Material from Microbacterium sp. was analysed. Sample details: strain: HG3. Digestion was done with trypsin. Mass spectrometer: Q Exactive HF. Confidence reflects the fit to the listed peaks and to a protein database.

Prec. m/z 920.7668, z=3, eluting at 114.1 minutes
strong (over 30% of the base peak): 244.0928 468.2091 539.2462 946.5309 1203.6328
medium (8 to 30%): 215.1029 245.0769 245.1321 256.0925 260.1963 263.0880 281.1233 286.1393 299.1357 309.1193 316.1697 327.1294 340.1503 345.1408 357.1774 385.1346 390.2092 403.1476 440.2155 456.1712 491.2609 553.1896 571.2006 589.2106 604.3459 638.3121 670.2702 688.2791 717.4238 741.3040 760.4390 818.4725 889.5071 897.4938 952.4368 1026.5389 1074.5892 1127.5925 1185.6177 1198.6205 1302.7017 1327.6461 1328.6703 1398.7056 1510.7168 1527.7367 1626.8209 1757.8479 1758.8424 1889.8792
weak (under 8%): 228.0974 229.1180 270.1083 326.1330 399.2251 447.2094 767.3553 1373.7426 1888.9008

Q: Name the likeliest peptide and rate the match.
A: ADGTEDVAIMMVEAEATEHSWNLIK (prob. 0.99)

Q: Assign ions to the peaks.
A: 244.0928 (b3) | 1527.7367 (y13) | 1398.7056 (y12) | 316.1697 (int. AIM) | 897.4938 (y7) | 1127.5925 (y9) | 1198.6205 (y10) | 286.1393 (int. DVA) | 1327.6461 (y11) | 571.2006 (b6-18) | 260.1963 (y2) | 327.1294 (b4-18) | 1626.8209 (y14) | 403.1476 (int. DGTE) | 760.4390 (y6) | 1026.5389 (y8) | 1758.8424 (y15 isotope) | 456.1712 (b5-18) | 670.2702 (b7-18) | 345.1408 (b4) | 589.2106 (b6) | 1510.7168 (y13-17) | 1757.8479 (y15) | 741.3040 (b8-18) | 688.2791 (b7) | 447.2094 (int. AIMM) | 399.2251 (int. DVAI) | 1888.9008 (y16)

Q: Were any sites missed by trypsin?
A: No missed sites.

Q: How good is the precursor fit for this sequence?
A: The calculated m/z comes out at 920.7667, for an error of +0.1 ppm.

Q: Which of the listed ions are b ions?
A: b3, b4, b6 and b7.

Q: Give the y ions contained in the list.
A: y2, y6, y7, y8, y9, y10, y11, y12, y13, y14, y15 and y16.